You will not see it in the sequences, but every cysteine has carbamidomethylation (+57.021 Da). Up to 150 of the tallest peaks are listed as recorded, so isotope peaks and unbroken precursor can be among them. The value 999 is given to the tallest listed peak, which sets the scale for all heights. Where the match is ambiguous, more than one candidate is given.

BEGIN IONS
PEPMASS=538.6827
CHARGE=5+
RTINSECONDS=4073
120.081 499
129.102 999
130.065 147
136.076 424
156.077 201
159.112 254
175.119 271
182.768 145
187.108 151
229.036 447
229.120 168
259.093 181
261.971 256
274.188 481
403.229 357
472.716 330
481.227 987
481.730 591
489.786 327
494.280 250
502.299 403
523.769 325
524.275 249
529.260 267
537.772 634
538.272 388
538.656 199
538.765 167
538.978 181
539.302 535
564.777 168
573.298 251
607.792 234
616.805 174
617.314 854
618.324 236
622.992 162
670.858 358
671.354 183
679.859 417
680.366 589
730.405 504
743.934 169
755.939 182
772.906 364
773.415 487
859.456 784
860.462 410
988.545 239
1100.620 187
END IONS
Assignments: int SV-CO (159.112), y1 (175.119), int SV (187.108), int VE (229.120), int EE (259.093), y2 (274.188), y3 (403.229), b8-NH3++ (472.716), b8++ (481.227), b8++ M+1 (481.730), y8++ (494.280), y4 (502.299), b4-H2O (529.260), b10-NH3++ (564.777), b10++ (573.298), b11-H2O++ (607.792), b11++ (616.805), y5 (617.314), y11-H2O++ (670.858), y11-H2O++ M+1 (671.354), y11++ (679.859), y11++ M+1 (680.366), y6 (730.405), y13++ (772.906), y7 (859.456), y7 M+1 (860.462), y9 (1100.620)
Peptide candidates:
* KDRM(+15.99)VNSNLASVEELKEIDVEVR [0.99]
Modified residues: oxidation on M4 | Molecular formula: C112H193N33O41S | Calculated monoisotopic mass: 2688.3752 Da | Share of listed intensity explained: 57% | Bond coverage: 13 of 22 | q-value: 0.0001 | Source protein: Pyruvate dehydrogenase E1 component subunit alpha, somatic form, mitochondrial (PDHA1, P08559) | Organism: Homo sapiens | Stretches of unproven order: K1-N8, L9-A10

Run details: Sample species: Homo sapiens. Sample conditions: material: frontal cortex; clinical group: Alzheimer's disease. Digestion of the proteins employed Lys-N. MS/MS on Orbitrap Eclipse, fragmentation by HCD.